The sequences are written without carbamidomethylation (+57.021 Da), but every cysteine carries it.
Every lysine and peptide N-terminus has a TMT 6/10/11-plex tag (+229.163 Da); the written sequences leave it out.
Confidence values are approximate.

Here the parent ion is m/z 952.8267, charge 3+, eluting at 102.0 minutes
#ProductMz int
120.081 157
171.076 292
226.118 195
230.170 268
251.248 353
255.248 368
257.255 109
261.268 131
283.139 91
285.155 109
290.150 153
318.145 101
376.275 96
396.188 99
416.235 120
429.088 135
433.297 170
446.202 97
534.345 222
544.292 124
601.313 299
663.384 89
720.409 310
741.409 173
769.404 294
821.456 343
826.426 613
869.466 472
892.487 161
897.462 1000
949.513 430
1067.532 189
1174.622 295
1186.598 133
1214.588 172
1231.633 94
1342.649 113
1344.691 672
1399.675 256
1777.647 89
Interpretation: GEQGPAGAP[Oxidation]GFQGLP[Oxidation]GPQGATGETGK (prob. 75%)
Observed mass: 2855.458 Da
Fragment assignments: imm F = 120.081, int P[Oxidation]G = 171.076, int PQ = 226.118, cleaved tag = 230.170, int QGP = 283.139, int P[Oxidation]GF = 318.145, y1 = 376.275, int P[Oxidation]GPQ = 396.188, b2 = 416.235, y2 = 433.297, int P[Oxidation]GFQ = 446.202, y3 = 534.345, b3 = 544.292, b4 = 601.313, y4 = 663.384, y5 = 720.409, a6 = 741.409, b6 = 769.404, y6 = 821.456, b7 = 826.426, a8 = 869.466, y7 = 892.487, b8 = 897.462, y8 = 949.513, b10 = 1067.532, y10 = 1174.622, a11 = 1186.598, b11 = 1214.588, y11 = 1231.633, b12 = 1342.649, y12 = 1344.691, b13 = 1399.675

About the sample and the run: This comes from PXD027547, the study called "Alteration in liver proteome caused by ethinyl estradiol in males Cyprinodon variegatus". Species of origin: Cyprinodon variegatus. Sample conditions: run type: fraction series; material: liver; sex: male; TMT mix: 5 ethinyl estradiol 100 ng/L pools and 5 solvent control (DMSO) pools; time: 7 days exposure. The protease here was trypsin. Mass spectrometer: LTQ Orbitrap Elite.